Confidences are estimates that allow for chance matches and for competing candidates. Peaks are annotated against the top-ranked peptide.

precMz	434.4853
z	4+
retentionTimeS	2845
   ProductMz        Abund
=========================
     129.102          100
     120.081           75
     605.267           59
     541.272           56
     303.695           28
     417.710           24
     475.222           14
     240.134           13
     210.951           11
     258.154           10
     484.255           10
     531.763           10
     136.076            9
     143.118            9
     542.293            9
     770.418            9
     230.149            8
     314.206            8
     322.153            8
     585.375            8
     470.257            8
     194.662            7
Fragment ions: 322.153 -> y2 +M[Oxidation]R; 605.267 -> y5 +GPE; 417.710 -> y7 2+ +TK; 475.222 -> y8 2+ +D; 531.763 -> y9 2+ +L; 258.154 -> y2-CH4SO; 541.272 -> y5-CH4SO; 240.134 -> b2-NH3; 230.149 -> internal TK
Candidate sequences:
- QKVGFLLDTKGPEM[Oxidation]R	highly likely
Theoretical neutral mass: 1733.9134 Da; Precursor mass error: -0.8 ppm; Bond coverage: 5 of 14; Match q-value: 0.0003; Measured neutral mass: 1733.912 Da

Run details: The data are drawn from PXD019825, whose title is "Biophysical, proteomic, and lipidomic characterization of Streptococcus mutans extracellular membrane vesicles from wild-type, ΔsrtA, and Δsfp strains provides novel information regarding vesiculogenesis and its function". Derived from Streptococcus mutans serotype C. Sample conditions: material: cytoplasmic membrane; medium: Terleckyj defined medium; genotype: sfp deletion. Digested with trypsin. Data were collected on Q Exactive HF.